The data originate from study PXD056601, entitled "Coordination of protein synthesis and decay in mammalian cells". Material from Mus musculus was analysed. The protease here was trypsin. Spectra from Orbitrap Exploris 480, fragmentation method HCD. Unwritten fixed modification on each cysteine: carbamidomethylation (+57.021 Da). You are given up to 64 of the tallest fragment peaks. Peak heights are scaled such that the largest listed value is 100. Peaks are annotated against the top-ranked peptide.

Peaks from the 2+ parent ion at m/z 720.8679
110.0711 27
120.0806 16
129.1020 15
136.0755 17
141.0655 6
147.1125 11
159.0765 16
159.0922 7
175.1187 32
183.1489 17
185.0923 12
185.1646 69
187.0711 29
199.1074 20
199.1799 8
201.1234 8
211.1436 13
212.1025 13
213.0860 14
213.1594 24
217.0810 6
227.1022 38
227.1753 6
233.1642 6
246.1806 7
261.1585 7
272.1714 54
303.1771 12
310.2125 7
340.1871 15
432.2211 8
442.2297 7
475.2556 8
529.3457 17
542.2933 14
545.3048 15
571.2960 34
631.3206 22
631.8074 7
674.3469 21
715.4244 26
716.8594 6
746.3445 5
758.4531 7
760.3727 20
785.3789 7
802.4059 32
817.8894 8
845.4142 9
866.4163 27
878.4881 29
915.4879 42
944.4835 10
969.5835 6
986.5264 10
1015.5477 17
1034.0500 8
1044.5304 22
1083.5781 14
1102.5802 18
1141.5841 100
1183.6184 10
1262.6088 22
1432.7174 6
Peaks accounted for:
y_1 +R 175.1187
y_3 +AG 303.1771
y_4 +E 432.2211
y_5 +L 545.3048
y_6 +E 674.3469
y_7 +Q 802.4059
y_8 +L 915.4879
y_9 +E 1044.5304
y_10 +P 1141.5841
y_10++ 571.2960
b_2 +DA 187.0711
y_7-NH3 785.3789
a_2 159.0765
LPE internal 340.1871
Peptide call: DALPELQELEAGR
ID confidence: confident, 99%
Mods: none
Monoisotopic mass: 1439.7256 Da
Error: -3.0 ppm
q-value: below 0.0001
Order taken from the database: D1-A2, A11-G12
Apparently also in the isolation window: LVTDPDSGLCSHYWGAIIR, charge 3, m/z 720.69; its peaks: b_2 213.1594, y_5 529.3457, y_6 715.4244, y_7 878.4881, y_8 1015.5477, y_9 1102.5802, y_10 1262.6088, y_12 1432.7174